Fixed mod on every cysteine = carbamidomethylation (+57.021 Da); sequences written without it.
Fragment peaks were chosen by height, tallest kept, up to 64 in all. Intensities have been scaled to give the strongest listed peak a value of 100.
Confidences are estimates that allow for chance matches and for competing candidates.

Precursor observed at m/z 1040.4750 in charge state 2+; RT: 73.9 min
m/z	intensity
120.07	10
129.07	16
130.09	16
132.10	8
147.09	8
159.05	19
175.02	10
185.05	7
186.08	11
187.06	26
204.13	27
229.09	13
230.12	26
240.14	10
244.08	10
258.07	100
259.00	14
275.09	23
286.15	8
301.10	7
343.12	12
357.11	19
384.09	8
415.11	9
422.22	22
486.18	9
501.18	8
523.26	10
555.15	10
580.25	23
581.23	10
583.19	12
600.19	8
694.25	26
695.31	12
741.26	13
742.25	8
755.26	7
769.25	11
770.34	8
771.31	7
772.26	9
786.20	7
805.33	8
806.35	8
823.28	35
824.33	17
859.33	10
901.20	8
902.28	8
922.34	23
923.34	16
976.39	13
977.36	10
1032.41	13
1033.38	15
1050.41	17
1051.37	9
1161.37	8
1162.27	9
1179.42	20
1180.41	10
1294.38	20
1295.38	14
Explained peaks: 147.09 -> y(1) +K | 204.13 -> y(2) +G | 275.09 -> y(3) +A | 422.22 -> y(4) +F | 523.26 -> y(5) +T | 580.25 -> y(6) +G | 694.25 -> y(7) +N | 823.28 -> y(8) +E | 922.34 -> y(9) +V | 1050.41 -> y(10) +Q | 1179.42 -> y(11) +E | 1294.38 -> y(12) +D | 258.07 -> b(2) +AW | 357.11 -> b(3) +V | 486.18 -> b(4) +E | 600.19 -> b(5) +N | 786.20 -> b(6) +W | 901.20 -> b(7) +D | 129.07 -> y(1)-18 | 186.08 -> y(2)-18 | 187.06 -> y(2)-17 | 805.33 -> y(8)-18 | 1033.38 -> y(10)-17 | 1161.37 -> y(11)-18 | 583.19 -> b(5)-17 | 769.25 -> b(6)-17 | 230.12 -> a(2) | 120.07 -> immonium F | 159.05 -> immonium W | 581.23 -> y(6) isotope | 695.31 -> y(7) isotope | 824.33 -> y(8) isotope | 923.34 -> y(9) isotope | 1051.37 -> y(10) isotope | 1180.41 -> y(11) isotope | 1295.38 -> y(12) isotope
Likeliest peptide: AWVENWDEQVENGTFAGK
Confidence: 99%
Chemical formula: C93H130N24O31; Calculated mass: 2078.9334 Da; Mass error: +1.0 ppm; Intensity explained: 70%; Cleavages seen: 16 of 17; Protein match: Cytochrome c oxidase subunit (A0A913Y9A2); Species: Exaiptasia diaphana; Observed mass: 2078.935 Da; Stretches of unproven order: A1-W2

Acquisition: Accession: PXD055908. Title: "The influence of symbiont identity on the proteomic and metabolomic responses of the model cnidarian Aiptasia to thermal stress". Organism(s): Exaiptasia diaphana. Conditions of this sample: material: host tissue fraction (symbionts removed). The digesting enzyme was trypsin. Fragmentation was carried out by HCD, with Orbitrap Fusion Lumos as the instrument. Low-resolution MS/MS; allow 0.5 m/z on fragment masses.